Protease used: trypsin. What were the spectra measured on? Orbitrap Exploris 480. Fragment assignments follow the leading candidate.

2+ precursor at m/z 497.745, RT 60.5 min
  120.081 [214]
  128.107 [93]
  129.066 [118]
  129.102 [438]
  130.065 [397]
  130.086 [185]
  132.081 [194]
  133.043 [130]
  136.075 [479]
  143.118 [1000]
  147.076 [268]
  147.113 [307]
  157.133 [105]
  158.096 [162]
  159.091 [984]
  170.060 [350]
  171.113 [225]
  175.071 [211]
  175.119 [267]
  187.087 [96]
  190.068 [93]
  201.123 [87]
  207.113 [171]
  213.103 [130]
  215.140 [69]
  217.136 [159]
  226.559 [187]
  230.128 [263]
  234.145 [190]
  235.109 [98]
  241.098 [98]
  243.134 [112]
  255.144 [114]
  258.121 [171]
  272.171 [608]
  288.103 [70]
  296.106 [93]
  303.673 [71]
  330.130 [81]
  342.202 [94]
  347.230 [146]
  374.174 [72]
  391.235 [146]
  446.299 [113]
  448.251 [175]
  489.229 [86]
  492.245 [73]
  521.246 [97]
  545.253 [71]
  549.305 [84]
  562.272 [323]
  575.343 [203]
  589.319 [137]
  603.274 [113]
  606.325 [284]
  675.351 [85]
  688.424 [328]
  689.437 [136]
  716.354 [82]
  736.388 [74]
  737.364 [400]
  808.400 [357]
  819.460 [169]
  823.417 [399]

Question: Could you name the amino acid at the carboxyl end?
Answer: That is lysine (K).

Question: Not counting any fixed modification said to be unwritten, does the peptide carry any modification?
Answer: No modifications to list.

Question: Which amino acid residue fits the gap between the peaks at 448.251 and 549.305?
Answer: A residue mass of 101.048, that of threonine (T), matches the observed gap of 101.054.

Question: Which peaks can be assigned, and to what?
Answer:
159.091: W immonium
129.102: y1-H2O
737.364: y7
808.400: y8
147.113: y1
606.325: y6
230.128: a2
120.081: F immonium
130.086: y1-NH3
448.251: y4
258.121: b2
391.235: y3
489.229: precursor-NH3^2
549.305: y5

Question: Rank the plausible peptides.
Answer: WAMGTGPFK
Confidence in the match: 0.99
Runners-up: nothing close

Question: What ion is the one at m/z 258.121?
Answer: m/z 258.121 = b2; the first 2 residues (WA), charge 1+.

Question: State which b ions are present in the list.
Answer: b2.

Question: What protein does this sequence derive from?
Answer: ABC-type dipeptide transport system, periplasmic component (Ferpe_0761, H9UBI5), residues 250 to 258.

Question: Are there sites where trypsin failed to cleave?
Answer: No site was missed.